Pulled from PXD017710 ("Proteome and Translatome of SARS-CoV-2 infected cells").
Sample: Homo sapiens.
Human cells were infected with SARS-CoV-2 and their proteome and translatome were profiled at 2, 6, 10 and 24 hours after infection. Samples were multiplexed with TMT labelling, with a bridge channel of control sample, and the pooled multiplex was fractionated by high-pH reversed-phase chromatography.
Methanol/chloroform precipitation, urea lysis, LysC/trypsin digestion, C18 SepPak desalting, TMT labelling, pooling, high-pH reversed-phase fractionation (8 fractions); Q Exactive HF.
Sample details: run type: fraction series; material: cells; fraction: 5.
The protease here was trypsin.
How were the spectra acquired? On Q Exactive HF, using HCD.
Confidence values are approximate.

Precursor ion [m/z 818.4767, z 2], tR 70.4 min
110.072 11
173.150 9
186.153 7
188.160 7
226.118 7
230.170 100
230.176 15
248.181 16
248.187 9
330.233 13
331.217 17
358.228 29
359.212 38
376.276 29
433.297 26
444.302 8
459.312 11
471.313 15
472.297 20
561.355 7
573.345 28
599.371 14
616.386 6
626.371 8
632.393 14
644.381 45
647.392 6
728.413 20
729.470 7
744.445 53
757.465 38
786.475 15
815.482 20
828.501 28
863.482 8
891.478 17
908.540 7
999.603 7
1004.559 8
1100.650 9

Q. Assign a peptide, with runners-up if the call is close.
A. (+229.16)-QLQEYLAQGK(+229.16) (99%)

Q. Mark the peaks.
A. 230.170: intact tag, 330.233: a1, 358.228: b1, 376.276: y1, 433.297: y2, 471.313: b2, 561.355: y3, 599.371: b3, 632.393: y4, 728.413: b4, 863.482: a5, 891.478: b5, 908.540: y6, 1004.559: b6

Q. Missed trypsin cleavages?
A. Missed sites: 0.